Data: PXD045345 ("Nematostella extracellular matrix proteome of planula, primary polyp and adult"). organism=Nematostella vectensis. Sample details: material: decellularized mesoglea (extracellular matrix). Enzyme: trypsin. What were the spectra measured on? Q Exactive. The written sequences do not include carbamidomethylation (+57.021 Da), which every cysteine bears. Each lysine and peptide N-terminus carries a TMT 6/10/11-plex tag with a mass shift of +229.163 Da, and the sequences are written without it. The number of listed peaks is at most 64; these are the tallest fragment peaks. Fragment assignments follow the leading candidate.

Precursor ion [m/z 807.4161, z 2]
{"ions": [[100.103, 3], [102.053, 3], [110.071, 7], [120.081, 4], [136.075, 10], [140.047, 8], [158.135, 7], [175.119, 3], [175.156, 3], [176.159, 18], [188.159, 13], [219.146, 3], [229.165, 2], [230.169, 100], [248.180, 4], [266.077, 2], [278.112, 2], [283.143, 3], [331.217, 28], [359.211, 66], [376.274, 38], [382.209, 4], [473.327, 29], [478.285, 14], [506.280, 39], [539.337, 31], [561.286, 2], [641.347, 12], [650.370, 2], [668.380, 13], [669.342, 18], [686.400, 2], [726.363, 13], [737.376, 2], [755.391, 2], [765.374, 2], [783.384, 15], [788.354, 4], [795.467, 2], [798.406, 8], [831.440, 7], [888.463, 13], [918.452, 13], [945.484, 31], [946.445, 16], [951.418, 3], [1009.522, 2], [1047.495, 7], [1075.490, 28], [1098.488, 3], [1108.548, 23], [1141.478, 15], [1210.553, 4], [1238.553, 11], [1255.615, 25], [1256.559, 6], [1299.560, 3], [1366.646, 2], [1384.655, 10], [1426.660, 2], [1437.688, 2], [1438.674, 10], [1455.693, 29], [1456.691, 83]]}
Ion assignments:
| m/z | ion |
|---|---|
| 230.169 | cleaved tag |
| 359.211 | b1 |
| 506.280 | b2 |
| 376.274 | y1 |
| 539.337 | y2 |
| 945.484 | y6 |
| 331.217 | a1 |
| 1075.490 | b7 |
| 1255.615 | y8 |
| 1108.548 | y7 |
| 669.342 | b3 |
| 946.445 | b6 |
| 783.384 | b5 |
| 478.285 | a2 |
| 726.363 | b4 |
| 888.463 | y5 |
| 668.380 | y3 |
| 918.452 | a6 |
| 641.347 | a3 |
| 1238.553 | b8 |
| 136.075 | imm(Y) |
| 798.406 | precursor-18(2+) |
| 831.440 | y4 |
| 1047.495 | a7 |
| 120.081 | imm(F) |
| 1210.553 | a8 |
| 102.053 | imm(E) |
| 765.374 | b5-18 |
| 650.370 | y3-18 |
| 278.112 | internal YGG |
| 755.391 | a5 |
ID: EFYGGYEYK, probability 99%
PTMs: only the fixed ones
Error: -0.2 ppm
Matched intensity: 67%
Bonds covered: 8 of 8
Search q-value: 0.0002
Source protein: Uncharacterized protein (NEMVEDRAFT_v1g162633, A7RTU8)
Location: 44-52
Species: Nematostella vectensis
Precursor neutral mass: 1612.818 Da